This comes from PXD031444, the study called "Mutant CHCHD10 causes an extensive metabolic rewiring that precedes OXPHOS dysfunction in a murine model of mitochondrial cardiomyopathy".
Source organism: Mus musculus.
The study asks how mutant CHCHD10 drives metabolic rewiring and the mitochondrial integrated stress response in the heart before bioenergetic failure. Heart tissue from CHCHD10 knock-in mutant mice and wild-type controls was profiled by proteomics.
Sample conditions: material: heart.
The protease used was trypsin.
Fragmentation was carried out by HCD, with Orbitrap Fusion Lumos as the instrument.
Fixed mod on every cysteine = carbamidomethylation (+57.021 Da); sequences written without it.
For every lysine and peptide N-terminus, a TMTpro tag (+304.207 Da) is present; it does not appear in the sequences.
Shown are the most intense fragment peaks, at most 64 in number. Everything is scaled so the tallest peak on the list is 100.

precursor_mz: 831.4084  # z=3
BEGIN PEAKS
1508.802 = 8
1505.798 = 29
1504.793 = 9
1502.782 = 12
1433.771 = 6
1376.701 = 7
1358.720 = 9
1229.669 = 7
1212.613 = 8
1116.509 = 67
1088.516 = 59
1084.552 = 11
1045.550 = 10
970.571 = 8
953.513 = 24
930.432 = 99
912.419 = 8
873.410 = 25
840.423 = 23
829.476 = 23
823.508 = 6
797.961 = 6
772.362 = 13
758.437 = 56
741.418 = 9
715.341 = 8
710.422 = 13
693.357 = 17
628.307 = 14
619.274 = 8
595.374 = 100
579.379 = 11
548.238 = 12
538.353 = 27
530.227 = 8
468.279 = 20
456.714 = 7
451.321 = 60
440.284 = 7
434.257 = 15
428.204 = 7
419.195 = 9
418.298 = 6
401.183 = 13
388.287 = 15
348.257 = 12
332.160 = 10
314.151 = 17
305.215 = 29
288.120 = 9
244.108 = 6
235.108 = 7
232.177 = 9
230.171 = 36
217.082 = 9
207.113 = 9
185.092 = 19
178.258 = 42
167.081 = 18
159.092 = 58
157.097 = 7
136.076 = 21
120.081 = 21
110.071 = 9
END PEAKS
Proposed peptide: YCSGTGWPSFSEAYGSK
Match confidence: almost certain, 99%
Calculated monoisotopic mass: 2491.1975 Da; Share of listed intensity explained: 70%; Neutral mass: 2491.203 Da
Annotation: immonium F 120.08; immonium Y 136.08; int. PS-CO 157.10; immonium W 159.09; int. PS-H2O 167.08; int. PS 185.09; int. SF-CO 207.11; int. SE 217.08; int. SF 235.11; int. GW 244.11; int. SEA 288.12; cleaved tag 305.22; int. PSF-H2O 314.15; int. PSF 332.16; int. PSFS 419.20; a1 440.28; y1 451.32; b1 468.28; y2 538.35; int. PSFSE 548.24; y3 595.37; int. PSFSEA 619.27; b2 628.31; b3 715.34; y4-NH3 741.42; y4 758.44; b4 772.36; y5 829.48; b5 873.41; b6-H2O 912.42; b6 930.43; y7 1045.55; a7 1088.52; b7 1116.51; y10 1376.70
Probable second peptide in the scan: EMQFLMQK, charge 2, m/z 831.96; its peaks: y2 579.38; b3 693.36; y3 710.42; y4 823.51; b4 840.42; b5 953.51; y5 970.57; b6 1084.55; b7 1212.61; y7 1229.67